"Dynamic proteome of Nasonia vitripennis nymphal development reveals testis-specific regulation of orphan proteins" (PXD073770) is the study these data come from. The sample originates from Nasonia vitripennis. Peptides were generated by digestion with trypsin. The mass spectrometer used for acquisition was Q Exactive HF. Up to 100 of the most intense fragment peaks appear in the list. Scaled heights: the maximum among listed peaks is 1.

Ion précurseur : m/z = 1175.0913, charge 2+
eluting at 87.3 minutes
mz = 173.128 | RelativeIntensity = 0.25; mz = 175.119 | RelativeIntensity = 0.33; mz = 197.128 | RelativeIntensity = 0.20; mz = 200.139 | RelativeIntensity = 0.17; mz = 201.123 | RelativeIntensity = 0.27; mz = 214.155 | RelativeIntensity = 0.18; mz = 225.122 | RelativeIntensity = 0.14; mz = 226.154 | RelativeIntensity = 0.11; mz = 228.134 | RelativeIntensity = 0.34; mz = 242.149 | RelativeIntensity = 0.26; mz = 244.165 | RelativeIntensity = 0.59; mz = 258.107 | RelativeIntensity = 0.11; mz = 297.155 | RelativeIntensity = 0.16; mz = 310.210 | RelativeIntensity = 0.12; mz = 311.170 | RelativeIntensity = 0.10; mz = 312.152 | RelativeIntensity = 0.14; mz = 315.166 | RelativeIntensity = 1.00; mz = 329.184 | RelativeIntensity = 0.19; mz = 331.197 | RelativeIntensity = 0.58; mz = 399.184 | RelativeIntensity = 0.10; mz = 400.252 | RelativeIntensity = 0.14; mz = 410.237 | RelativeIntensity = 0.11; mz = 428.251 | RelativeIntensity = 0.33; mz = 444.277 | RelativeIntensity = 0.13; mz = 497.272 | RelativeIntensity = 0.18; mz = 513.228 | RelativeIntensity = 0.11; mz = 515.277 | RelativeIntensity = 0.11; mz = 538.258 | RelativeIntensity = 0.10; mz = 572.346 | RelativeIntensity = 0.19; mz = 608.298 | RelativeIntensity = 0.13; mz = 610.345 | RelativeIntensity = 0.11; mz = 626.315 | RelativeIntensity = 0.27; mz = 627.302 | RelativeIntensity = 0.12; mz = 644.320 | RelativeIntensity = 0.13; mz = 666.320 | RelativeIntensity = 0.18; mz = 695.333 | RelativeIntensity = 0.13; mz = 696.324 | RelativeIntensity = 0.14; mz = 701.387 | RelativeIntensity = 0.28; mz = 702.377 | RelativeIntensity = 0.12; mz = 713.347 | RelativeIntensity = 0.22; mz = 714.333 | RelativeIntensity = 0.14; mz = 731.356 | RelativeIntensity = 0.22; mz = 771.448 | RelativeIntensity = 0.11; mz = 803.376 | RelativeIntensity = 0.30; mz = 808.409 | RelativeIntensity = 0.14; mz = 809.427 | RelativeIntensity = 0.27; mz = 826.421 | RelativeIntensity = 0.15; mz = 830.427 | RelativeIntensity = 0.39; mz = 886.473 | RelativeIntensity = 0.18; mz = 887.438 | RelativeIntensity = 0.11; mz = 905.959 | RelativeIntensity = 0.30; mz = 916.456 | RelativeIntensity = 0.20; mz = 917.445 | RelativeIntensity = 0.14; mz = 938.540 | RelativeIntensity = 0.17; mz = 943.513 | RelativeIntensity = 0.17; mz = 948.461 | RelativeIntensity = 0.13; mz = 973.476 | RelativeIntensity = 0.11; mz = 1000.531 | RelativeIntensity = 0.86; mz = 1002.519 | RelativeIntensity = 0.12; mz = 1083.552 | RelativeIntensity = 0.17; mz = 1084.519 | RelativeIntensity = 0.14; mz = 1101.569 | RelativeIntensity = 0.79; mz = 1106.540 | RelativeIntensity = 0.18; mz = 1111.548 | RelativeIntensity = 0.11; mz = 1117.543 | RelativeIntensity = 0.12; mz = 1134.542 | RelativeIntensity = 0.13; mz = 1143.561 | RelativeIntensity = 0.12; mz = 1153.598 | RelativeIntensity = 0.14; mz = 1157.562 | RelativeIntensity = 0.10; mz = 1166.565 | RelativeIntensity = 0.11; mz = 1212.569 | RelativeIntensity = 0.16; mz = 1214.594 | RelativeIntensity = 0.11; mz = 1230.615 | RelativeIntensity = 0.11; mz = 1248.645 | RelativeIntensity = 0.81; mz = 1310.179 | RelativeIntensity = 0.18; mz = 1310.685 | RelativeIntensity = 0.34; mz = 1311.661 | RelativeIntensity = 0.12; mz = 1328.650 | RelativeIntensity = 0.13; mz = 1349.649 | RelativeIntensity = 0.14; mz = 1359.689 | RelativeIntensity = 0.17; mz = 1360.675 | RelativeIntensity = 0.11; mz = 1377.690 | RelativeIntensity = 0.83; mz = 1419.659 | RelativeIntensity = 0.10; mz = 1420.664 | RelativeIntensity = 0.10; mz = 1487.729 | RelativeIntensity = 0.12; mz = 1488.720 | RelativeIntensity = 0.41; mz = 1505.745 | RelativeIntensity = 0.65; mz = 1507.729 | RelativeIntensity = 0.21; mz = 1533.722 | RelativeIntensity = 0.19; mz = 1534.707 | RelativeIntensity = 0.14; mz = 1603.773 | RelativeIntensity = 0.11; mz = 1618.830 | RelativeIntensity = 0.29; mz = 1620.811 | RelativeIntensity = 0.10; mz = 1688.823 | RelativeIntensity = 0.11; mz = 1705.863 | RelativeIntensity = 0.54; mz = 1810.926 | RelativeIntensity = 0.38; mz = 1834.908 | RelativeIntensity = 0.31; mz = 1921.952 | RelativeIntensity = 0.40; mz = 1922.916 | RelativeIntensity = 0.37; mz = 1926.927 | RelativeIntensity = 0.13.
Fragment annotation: 244.17: y2 +PK; 331.20: y3 +S; 444.28: y4 +L; 572.35: y5 +Q; 701.39: y6 +E; 830.43: y7 +E; 943.51: y8 +L; 1000.53: y9 +G; 1101.57: y10 +T; 1248.65: y11 +F; 1377.69: y12 +E; 1505.75: y13 +Q; 1618.83: y14 +L; 1705.86: y15 +S; 1834.91: y16 +E; 1921.95: y17 +S; 201.12: b2 +SI; 315.17: b3 +N; 428.25: b4 +L; 515.28: b5 +S; 644.32: b6 +E; 731.36: b7 +S; 1349.65: b12; 226.15: y2-H2O; 1359.69: y12-H2O; 1360.68: y12-NH3; 1487.73: y13-H2O; 1488.72: y13-NH3; 1688.82: y15-NH3; 297.16: b3-H2O; 410.24: b4-H2O; 497.27: b5-H2O; 626.32: b6-H2O; 627.30: b6-NH3; 713.35: b7-H2O; 714.33: b7-NH3; 826.42: b8-H2O; 1084.52: b10-NH3; 1230.62: b11-H2O; 173.13: a2; 400.25: a4; 1166.57: parent-NH3(2+); 200.14: internal IN-CO; 214.16: internal LQ-CO; 228.13: internal IN; 242.15: internal LQ; 258.11: internal QE; 311.17: internal SLQ-H2O; 329.18: internal SLQ
Top candidate: SINLSESLQEFTGLEEQLSPK - firm
Modified residues: none
Elemental formula: C102H165N25O38
Calculated mass: 2348.1747 Da
Bonds covered: 18 of 20
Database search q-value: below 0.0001
Species: Nasonia vitripennis
Observed mass: 2348.168 Da
Stretches of unproven order: S1-I2, P20-K21